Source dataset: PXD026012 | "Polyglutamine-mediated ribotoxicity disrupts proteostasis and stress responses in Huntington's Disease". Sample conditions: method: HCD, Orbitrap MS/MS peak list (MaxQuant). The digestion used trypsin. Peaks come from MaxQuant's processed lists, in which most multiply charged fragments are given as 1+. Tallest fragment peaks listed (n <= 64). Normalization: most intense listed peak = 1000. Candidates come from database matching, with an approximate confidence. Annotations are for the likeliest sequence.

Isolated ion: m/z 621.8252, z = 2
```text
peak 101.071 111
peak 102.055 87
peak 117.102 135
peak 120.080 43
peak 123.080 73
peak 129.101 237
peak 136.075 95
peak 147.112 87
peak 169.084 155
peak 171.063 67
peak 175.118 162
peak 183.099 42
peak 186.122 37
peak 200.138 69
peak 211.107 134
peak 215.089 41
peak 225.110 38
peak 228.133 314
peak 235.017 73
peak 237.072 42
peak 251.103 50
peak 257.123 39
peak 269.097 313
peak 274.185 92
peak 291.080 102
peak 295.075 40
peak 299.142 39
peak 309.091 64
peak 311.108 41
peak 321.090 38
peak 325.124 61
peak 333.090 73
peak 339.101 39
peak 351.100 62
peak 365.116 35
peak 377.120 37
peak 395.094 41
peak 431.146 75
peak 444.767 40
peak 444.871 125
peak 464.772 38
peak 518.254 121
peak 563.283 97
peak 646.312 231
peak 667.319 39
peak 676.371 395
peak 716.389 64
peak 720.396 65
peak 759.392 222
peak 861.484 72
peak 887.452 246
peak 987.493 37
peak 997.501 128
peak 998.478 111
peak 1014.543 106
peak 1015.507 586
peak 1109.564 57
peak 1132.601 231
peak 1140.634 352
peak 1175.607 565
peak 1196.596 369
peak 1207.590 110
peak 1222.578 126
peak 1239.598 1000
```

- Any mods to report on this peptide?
  No, nothing to report.

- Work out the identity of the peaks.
  1015.507 [y8], 228.133 [b2], 887.452 [y7], 646.312 [y5], 759.392 [y6], 175.118 [y1], 211.107 [b2-NH3], 997.501 [y8-H2O], 518.254 [y4], 101.071 [imm Q], 998.478 [y8-NH3], 563.283 [y9-H2O²⁺], 274.185 [y2], 102.055 [imm E], 200.138 [a2]

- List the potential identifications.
  VQQQLQDEVR 99%

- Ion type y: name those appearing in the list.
  y1, y2, y4, y5, y6, y7 and y8.

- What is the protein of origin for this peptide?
  Mitotic spindle assembly checkpoint protein MAD1 (Mad1l1, Q9WTX8, Mus musculus), residues 365 to 374.